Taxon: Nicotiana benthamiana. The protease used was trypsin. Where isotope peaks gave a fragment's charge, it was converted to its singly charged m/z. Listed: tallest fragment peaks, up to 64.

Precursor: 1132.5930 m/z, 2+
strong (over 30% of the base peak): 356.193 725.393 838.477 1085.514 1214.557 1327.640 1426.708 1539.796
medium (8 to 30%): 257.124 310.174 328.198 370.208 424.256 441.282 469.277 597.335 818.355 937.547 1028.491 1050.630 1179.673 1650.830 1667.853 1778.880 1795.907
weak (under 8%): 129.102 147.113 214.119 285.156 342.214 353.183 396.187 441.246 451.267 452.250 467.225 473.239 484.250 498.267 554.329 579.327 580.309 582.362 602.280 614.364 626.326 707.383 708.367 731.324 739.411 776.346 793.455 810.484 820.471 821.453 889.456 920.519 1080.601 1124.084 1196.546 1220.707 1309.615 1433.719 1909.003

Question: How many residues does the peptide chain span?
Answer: Residues: 21.

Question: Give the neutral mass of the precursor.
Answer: Evaluating 2 × (m/z − 1.00728) gives 2263.171 Da.

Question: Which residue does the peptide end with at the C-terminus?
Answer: The residue is lysine (K).

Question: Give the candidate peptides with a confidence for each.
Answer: VGGAAIQQIVLEGPLSEEYYK
Match confidence: very high, 99%

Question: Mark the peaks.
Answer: 129.10: a2; 147.11: y1; 214.12: b3; 257.12: internal QQ; 285.16: b4; 310.17: y2; 328.20: a5; 356.19: b5; 370.21: internal IQQ; 441.25: internal AIQQ; 441.28: a6; 451.27: b6-H2O; 469.28: b6; 473.24: y3; 579.33: b7-H2O; 580.31: b7-NH3; 597.34: b7; 602.28: y4; 707.38: b8-H2O; 708.37: b8-NH3; 725.39: b8; 731.32: y5; 810.48: a9; 818.36: y6; 820.47: b9-H2O; 821.45: b9-NH3; 838.48: b9; 889.46: y15-H2O^2+; 920.52: b10-NH3; 937.55: b10; 1028.49: y8; 1050.63: b11; 1085.51: y9; 1124.08: parent-NH3^2+; 1179.67: b12; 1196.55: y10-H2O; 1214.56: y10; 1327.64: y11; 1426.71: y12; 1539.80: y13; 1650.83: y14-NH3; 1667.85: y14; 1778.88: y15-NH3; 1795.91: y15; 1909.00: y16

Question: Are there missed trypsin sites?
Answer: None were missed.

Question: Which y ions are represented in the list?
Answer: y1, y2, y3, y4, y5, y6, y8, y9, y10, y11, y12, y13, y14, y15 and y16.

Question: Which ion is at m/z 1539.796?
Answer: The ion y13 accounts for m/z 1539.796: the last 13 residues (IVLEGPLSEEYYK), charge 1+.